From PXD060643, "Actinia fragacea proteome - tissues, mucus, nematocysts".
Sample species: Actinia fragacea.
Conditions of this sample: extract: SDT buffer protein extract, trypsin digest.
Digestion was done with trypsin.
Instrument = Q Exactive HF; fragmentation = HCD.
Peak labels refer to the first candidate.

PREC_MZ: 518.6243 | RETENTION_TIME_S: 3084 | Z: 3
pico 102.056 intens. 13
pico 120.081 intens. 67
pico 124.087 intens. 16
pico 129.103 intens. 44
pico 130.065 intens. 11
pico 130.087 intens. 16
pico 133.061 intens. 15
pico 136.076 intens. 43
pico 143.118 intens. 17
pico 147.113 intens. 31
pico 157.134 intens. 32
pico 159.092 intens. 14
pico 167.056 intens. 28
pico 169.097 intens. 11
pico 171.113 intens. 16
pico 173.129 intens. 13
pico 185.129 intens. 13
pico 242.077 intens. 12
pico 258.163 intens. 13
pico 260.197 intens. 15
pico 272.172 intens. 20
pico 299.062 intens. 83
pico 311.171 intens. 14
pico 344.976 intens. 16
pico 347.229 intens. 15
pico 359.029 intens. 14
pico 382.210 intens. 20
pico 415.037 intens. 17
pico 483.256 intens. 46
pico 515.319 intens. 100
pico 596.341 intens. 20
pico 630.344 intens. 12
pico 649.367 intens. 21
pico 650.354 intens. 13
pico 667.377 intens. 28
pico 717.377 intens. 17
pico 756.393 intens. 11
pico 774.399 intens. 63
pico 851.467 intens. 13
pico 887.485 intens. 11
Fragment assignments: 129.103 -> y1-H2O, 130.087 -> y1-NH3, 147.113 -> y1, 157.134 -> int(AL-CO), 169.097 -> int(PA), 171.113 -> a2, 185.129 -> int(AL), 258.163 -> y5++, 260.197 -> y2, 311.171 -> int(PVN), 347.229 -> y3, 382.210 -> int(PVNA), 483.256 -> b5, 515.319 -> y5, 596.341 -> b6, 630.344 -> y6, 649.367 -> b7-H2O, 650.354 -> b7-NH3, 667.377 -> b7, 717.377 -> y7, 756.393 -> y8-H2O, 774.399 -> y8, 887.485 -> y9
Peptide: TPVNALALGSDPASLK, 99%
Modified residues: none | Chemical formula: C68H116N18O23 | Theoretical neutral mass: 1552.8461 Da | Intensity explained: 59% | Bond coverage: 10 of 15 | Observed mass: 1552.851 Da